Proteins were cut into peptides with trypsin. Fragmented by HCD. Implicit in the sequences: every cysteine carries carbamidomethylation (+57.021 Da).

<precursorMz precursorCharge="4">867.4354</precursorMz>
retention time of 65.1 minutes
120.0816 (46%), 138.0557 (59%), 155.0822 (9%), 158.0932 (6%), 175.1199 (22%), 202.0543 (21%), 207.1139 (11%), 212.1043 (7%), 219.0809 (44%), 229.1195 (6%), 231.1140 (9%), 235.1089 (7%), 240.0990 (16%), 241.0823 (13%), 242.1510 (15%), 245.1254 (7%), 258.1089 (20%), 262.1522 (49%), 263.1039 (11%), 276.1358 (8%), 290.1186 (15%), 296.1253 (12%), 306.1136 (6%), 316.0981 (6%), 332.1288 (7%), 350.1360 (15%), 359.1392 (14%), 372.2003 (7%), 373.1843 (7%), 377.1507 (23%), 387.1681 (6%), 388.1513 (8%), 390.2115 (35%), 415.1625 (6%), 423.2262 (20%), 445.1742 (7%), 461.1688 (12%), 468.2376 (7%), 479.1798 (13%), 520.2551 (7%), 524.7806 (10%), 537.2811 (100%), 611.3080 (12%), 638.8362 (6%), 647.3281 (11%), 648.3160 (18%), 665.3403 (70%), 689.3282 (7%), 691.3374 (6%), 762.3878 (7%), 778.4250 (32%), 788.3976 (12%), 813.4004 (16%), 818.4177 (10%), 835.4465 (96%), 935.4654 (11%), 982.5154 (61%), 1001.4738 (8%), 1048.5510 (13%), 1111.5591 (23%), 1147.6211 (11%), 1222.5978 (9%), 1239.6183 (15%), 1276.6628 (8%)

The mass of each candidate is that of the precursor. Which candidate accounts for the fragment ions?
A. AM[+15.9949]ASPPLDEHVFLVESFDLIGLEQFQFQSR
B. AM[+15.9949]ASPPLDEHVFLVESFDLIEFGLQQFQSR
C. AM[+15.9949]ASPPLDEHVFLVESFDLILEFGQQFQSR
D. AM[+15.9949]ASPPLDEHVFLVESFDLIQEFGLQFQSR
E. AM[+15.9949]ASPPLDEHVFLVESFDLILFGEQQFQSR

D, namely AM[+15.9949]ASPPLDEHVFLVESFDLIQEFGLQFQSR.

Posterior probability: 99%
Interpreted peaks: 175.1199: y1; 262.1522: y2; 390.2115: y3; 537.2811: y4; 665.3403: y5; 778.4250: y6; 835.4465: y7; 982.5154: y8; 1111.5591: y9; 1239.6183: y10; 219.0809: b2; 290.1186: b3; 377.1507: b4; 762.3878: b14++; 1001.4738: b18++; 158.0932: y1-NH3; 245.1254: y2-NH3; 372.2003: y3-H2O; 373.1843: y3-NH3; 520.2551: y4-NH3; 647.3281: y5-H2O; 648.3160: y5-NH3; 818.4177: y7-NH3; 1222.5978: y10-NH3; 611.3080: y10-H2O++; 155.0822: b2-CH4SO; 359.1392: b4-H2O; 207.1139: internal SF-CO; 229.1195: internal LD; 235.1089: internal SF; 240.0990: internal QE-H2O; 242.1510: internal IQ; 258.1089: internal QE; 263.1039: internal FD; 276.1358: internal QF; 306.1136: internal M[+15.9949]AS; 332.1288: internal SFD-H2O; 350.1360: internal SFD; 423.2262: internal PPLD; 479.1798: internal ESFD; 689.3282: internal PPLDEH; 120.0816: Imm-F